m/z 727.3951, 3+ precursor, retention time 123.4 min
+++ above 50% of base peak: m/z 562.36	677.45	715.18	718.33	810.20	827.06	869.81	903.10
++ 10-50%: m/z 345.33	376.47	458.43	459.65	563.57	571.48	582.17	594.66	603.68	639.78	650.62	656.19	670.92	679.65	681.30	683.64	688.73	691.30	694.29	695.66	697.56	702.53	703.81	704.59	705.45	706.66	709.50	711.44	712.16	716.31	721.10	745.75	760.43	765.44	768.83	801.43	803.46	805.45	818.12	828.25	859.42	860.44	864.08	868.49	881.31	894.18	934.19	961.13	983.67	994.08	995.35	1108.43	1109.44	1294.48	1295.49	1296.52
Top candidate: LTVMTDLEDK[TMT6plex]NEWK[TMT6plex] (99%)
Modified residues: a TMT 6/10/11-plex tag on K10 and a TMT 6/10/11-plex tag on K14
Molecular formula: C91[13C]8H160N20[15N]2O30S
Monoisotopic mass: 2179.1601 Da
Mass error: +1.6 ppm
Backbone bonds with an ion: 10 of 13
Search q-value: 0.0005
Source protein: Vesicular integral-membrane protein VIP36 (Lman2, Q9DBH5)
Observed mass: 2179.163 Da
Residues whose order the peaks leave open: L1-T2, E8-K10
Peak identities: {"376.47": "y1", "562.36": "y2", "691.30": "y3", "805.45": "y4", "703.81": "y7 2+", "760.43": "y8 2+", "818.12": "y9 2+", "868.49": "y10 2+", "934.19": "y11 2+", "983.67": "y12 2+", "656.19": "y12 3+", "688.73": "b10 2+", "745.75": "b11 2+", "810.20": "b12 2+", "903.10": "b13 2+"}

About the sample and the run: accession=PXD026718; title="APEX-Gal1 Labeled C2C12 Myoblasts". Source organism: Mus musculus. Experimental condition: strain: C2C12; material: myoblast cells; treatment: APEX-galectin-1 proximity labeling; extract: streptavidin enrichment of biotinylated proteins. The digest was prepared with trypsin. The spectra come from Orbitrap Fusion, and fragmentation was by CID. Fragments were measured at unit resolution, so match them within 0.5 m/z.